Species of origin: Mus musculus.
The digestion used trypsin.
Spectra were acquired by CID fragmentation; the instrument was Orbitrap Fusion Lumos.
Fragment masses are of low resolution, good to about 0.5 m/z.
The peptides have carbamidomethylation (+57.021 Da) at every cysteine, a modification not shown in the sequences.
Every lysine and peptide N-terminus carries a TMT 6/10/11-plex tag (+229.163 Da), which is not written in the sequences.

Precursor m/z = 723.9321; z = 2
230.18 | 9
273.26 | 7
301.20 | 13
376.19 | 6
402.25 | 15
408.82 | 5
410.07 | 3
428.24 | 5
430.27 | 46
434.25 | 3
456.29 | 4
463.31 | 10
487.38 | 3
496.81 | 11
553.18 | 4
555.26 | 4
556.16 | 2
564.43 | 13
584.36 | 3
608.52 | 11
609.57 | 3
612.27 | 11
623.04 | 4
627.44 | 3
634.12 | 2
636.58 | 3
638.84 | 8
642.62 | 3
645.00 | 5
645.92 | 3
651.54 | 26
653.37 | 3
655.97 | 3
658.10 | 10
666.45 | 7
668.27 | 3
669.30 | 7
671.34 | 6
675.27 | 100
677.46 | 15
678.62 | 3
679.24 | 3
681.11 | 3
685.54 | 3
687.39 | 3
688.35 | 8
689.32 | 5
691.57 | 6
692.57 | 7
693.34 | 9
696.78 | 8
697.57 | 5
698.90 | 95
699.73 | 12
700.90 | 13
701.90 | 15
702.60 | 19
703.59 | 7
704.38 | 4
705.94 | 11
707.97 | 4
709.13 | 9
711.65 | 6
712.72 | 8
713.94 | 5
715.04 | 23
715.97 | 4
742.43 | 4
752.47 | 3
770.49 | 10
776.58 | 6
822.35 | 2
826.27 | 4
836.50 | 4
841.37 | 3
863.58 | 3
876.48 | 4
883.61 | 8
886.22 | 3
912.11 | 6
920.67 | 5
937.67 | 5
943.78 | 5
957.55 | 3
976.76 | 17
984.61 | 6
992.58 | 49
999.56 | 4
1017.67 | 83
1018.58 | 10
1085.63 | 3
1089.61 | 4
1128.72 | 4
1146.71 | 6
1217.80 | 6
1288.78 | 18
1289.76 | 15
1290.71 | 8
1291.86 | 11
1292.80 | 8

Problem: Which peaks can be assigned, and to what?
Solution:
- y2 +SK, 463.31
- y3 +T, 564.43
- y4 +I, 677.46
- y5 +V, 776.58
- y6 +S, 863.58
- y7 +G, 920.67
- y8 +P, 1017.67
- y9 +E, 1146.71
- b1 +A, 301.20
- b2 +E, 430.27
- b4 +PG, 584.36
- b5 +S, 671.34
- b6 +V, 770.49
- b7 +I, 883.61
- b8 +T, 984.61
- y8-H2O, 999.56
- y9-H2O, 1128.72
- b5-H2O, 653.37
- b6-H2O, 752.47
- a1, 273.26
- a2, 402.25
- a6, 742.43
- prec-H2O^2+, 715.04
- y4 13C, 678.62
- y8 13C, 1018.58

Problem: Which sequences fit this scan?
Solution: AEPGSVITSK
Posterior probability: 99%

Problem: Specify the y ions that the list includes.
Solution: y2, y3, y4, y5, y6, y7, y8 and y9.

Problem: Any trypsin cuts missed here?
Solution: No missed sites.